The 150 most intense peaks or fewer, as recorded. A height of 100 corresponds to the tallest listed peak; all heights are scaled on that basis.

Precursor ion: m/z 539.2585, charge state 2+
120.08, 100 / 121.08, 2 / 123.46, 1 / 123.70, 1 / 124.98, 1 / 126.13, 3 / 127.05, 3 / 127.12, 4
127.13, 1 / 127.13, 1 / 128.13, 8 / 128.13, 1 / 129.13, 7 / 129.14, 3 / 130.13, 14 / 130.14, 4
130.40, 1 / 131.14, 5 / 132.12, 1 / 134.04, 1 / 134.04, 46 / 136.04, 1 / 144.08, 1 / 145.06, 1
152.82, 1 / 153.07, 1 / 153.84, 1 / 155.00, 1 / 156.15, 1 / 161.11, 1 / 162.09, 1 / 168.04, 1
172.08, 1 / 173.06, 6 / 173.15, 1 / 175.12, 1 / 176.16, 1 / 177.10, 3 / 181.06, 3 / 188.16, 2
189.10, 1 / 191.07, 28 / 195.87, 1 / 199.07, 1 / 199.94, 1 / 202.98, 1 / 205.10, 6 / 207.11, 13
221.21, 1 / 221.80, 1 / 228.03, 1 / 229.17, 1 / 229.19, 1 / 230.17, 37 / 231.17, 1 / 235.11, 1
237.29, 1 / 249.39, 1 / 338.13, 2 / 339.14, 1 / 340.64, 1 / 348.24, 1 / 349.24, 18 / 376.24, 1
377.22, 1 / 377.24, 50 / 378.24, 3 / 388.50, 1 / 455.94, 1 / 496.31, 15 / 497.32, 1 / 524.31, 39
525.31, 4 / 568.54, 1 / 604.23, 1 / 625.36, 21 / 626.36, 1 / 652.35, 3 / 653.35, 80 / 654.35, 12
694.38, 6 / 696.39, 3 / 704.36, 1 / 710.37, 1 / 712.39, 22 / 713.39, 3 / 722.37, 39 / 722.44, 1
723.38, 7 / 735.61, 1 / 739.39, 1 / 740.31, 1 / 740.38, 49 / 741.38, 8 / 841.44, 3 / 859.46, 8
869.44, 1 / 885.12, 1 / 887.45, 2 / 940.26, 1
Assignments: y1 +D at 134.04, y2 +G at 191.07, y3 +F at 338.13, b1 +(tmt)-F at 377.24, b2 +F at 524.31, b3 +E at 653.35, b4 +S at 740.38, b5 +F at 887.45, y2-H2O at 173.06, b4-H2O at 722.37, b5-H2O at 869.44, a1 at 349.24, a2 at 496.31, a3 at 625.36, a4 at 712.39, a5 at 859.46, int FG-CO at 177.10, int FG at 205.10, int SF-CO at 207.11, int SF at 235.11, imm F at 120.08, tag ion at 230.17, reporter ion at 126.13, reporter ion at 127.12, reporter ion at 127.13, reporter ion at 127.13, reporter ion at 128.13, reporter ion at 128.13, reporter ion at 129.13, reporter ion at 129.14, reporter ion at 130.13, reporter ion at 130.14, reporter ion at 131.14, imm F 13C at 121.08, tag ion 13C at 231.17, y3 13C at 339.14, b1 13C at 378.24, a2 13C at 497.32, b2 13C at 525.31, a3 13C at 626.36, b3 13C at 654.35, a4 13C at 713.39, b4-H2O 13C at 723.38, b4 13C at 741.38
Putative peptide: (tmt)-FFESFGD (0.99)
Formula: C49[13C]4H69N8[15N]O15
Bond coverage: 6 of 6
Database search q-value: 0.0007
Measured neutral mass: 1076.502 Da
Residues the ladder does not order: none

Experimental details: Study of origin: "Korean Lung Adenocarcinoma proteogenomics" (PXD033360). The sample under study is from Homo sapiens. Conditions of this sample: material: lung tissue; clinical group: never-smoker lung adenocarcinoma without EGFR or ALK alteration; extract: tryptic peptides, high-pH reversed-phase fraction, global proteome; fraction: 19. Peptides were generated by digestion with trypsin. Note that the data were acquired on Q Exactive with HCD fragmentation.